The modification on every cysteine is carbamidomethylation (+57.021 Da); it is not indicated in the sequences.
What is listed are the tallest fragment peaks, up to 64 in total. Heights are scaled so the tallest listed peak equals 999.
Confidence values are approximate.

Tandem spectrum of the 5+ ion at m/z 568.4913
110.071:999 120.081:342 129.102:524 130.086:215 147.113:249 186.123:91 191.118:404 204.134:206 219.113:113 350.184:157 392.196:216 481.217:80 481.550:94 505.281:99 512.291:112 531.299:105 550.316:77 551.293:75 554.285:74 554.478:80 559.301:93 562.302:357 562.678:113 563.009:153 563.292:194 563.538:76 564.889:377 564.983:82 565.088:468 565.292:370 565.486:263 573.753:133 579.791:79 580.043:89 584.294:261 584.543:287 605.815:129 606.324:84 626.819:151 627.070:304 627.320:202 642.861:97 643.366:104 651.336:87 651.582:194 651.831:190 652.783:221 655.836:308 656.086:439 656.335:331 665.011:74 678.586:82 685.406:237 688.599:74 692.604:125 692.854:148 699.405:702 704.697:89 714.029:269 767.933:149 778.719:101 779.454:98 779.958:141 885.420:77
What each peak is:
147.113 y1
204.134 y2
392.196 y4
505.281 y5
562.302 y6
350.184 y7++
885.420 y9
573.753 y11++
652.783 y13++
481.217 y14+++
554.285 y26^5
219.113 b2
642.861 b12++
699.405 b13++
767.933 b14++
512.291 b14+++
531.299 b15+++
564.983 b16+++
714.029 b20+++
778.719 b22+++
129.102 y1-H2O
130.086 y1-NH3
186.123 y2-H2O
191.118 a2
564.889 prec-H2O^5
565.088 prec-NH3^5
110.071 imm(H)
120.081 imm(F)
481.550 y14+++ M+1
565.292 prec-NH3^5 M+1
643.366 b12++ M+1
Rank 1: AFAEQLGRRALALHGTCTGEHGIGMGK
P(correct): 99%
Error: +0.8 ppm; Matched intensity: 59%; Bonds covered: 14 of 26; From protein: Probable D-lactate dehydrogenase, mitochondrial (LDHD, Q86WU2); Position in protein: 446-472; Precursor neutral mass: 2837.420 Da; Order taken from the database: A3-A12, C17-T18, G19-E20, G24-M25

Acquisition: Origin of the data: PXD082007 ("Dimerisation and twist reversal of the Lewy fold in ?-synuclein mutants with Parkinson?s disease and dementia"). Sample from Homo sapiens. The digesting enzyme was trypsin. Fragmented by HCD.